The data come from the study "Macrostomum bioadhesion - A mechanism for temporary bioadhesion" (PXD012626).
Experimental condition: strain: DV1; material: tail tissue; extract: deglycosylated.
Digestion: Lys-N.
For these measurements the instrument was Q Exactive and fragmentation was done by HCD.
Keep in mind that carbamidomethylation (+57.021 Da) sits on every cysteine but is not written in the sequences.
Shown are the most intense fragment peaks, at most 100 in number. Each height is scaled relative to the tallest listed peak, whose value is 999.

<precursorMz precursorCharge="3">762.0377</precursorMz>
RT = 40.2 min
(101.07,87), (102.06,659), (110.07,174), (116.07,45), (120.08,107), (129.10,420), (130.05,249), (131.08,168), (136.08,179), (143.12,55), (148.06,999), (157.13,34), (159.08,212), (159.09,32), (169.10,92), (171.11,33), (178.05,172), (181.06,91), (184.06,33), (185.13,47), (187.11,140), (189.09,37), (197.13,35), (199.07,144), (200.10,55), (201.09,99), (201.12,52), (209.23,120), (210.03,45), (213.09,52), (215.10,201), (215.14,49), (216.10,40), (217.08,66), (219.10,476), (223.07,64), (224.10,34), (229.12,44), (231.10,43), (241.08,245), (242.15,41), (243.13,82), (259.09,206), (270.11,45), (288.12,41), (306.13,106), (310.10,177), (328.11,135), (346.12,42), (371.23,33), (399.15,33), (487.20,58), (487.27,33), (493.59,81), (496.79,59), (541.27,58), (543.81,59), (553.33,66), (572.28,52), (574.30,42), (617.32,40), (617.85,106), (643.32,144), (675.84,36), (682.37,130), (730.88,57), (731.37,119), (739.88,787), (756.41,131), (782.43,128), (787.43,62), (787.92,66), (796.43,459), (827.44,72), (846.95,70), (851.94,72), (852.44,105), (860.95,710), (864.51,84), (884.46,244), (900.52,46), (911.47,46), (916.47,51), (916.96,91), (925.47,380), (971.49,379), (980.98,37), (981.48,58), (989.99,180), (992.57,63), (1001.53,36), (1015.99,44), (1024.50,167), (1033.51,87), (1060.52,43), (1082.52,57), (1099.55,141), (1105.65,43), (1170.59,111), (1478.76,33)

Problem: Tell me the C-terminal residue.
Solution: The residue is glutamate (E).

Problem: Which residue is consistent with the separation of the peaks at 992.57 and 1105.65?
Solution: Taking the difference yields 113.08, in agreement with leucine or isoleucine (L/I), residue mass 113.08.

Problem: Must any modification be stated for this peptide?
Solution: No, none.

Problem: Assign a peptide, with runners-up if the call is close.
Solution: KLETRVHQLEEDLEEESAE [99%]

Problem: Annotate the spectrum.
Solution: 148.06: y1, 739.88: b12(2+), 860.95: b14(2+), 102.06: immonium E, 219.10: y2, 796.43: b13(2+), 925.47: b15(2+), 130.05: y1-18, 241.08: internal EE-18, 159.08: internal SA, 259.09: internal EE, 989.99: b16(2+), 110.07: immonium H, 131.08: internal SA-28, 1024.50: b17-18(2+), 199.07: internal ES-18, 328.11: internal EES-18, 682.37: b11(2+), 731.37: b12-17(2+), 306.13: y3, 617.85: b10(2+), 852.44: b14-17(2+), 201.09: y2-18, 916.96: b15-17(2+), 101.07: immonium Q, 1033.51: b17(2+), 864.51: b7, 243.13: internal LE, 851.94: b14-18(2+), 553.33: b9(2+), 217.08: internal ES, 787.92: b13-17(2+), 992.57: b8, 787.43: b13-18(2+), 496.79: b8(2+), 981.48: b16-17(2+), 487.20: internal LEED, 730.88: b12-18(2+), 213.09: internal ET-18, 201.12: internal DL-28, 916.47: b15-18(2+), 215.14: internal LE-28, 229.12: internal DL, 1060.52: b18-17(2+), 1105.65: b9, 231.10: internal ET, 346.12: internal EES, 242.15: internal QL, 288.12: y3-18, 189.09: internal ES-28, 980.98: b16-18(2+), 371.23: b3, 1478.76: b12

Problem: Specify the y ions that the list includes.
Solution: y1, y2 and y3.